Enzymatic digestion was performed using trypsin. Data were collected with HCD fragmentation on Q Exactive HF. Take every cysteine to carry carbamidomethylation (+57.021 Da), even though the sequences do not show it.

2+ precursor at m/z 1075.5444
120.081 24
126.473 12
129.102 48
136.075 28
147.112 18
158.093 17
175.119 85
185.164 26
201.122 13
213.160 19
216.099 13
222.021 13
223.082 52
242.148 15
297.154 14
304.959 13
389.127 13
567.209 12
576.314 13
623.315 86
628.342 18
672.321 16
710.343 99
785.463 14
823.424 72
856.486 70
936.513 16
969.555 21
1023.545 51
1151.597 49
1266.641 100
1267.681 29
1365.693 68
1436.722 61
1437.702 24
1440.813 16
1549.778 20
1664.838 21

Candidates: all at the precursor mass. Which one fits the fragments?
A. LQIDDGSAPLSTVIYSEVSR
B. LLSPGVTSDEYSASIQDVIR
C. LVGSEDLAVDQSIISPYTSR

It is C, LVGSEDLAVDQSIISPYTSR.

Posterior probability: 99%
Ion assignments: 136.075 imm(Y), 158.093 y1-NH3, 175.119 y1, 185.164 a2, 201.122 internal SI, 213.160 b2, 216.099 internal QS, 389.127 internal GSED, 576.314 y10(2+), 623.315 y5, 710.343 y6, 823.424 y7, 936.513 y8, 1023.545 y9, 1151.597 y10, 1266.641 y11, 1365.693 y12, 1436.722 y13, 1664.838 y15